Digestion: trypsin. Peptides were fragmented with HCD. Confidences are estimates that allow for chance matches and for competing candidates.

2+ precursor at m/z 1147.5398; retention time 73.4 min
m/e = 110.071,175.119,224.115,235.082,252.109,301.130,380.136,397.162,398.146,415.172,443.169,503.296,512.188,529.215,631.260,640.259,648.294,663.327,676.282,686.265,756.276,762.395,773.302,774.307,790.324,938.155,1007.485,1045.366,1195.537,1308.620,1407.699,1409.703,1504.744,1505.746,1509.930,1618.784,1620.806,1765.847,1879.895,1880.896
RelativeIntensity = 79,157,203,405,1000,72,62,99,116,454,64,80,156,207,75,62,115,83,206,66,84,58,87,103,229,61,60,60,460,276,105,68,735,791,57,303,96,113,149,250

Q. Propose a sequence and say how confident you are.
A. NHYNFNPVIGMNMVC[Carbamidomethyl]AGSLR - near certain

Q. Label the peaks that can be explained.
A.
110.071	immonium H
175.119	y1
224.115	a2
235.082	b2-NH3
252.109	b2
301.130	internal-HY
397.162	b3-H2O
398.146	b3-NH3
415.172	b3
503.296	y5
512.188	b4-NH3
529.215	b4
663.327	y6
676.282	b5
762.395	y7
773.302	b6-NH3
790.324	b6
1007.485	y9
1195.537	y11
1308.620	y12
1407.699	y13
1504.744	y14
1505.746	y14 isotope
1618.784	y15
1765.847	y16
1879.895	y17
1880.896	y17 isotope

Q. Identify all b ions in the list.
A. b2, b3, b4, b5 and b6.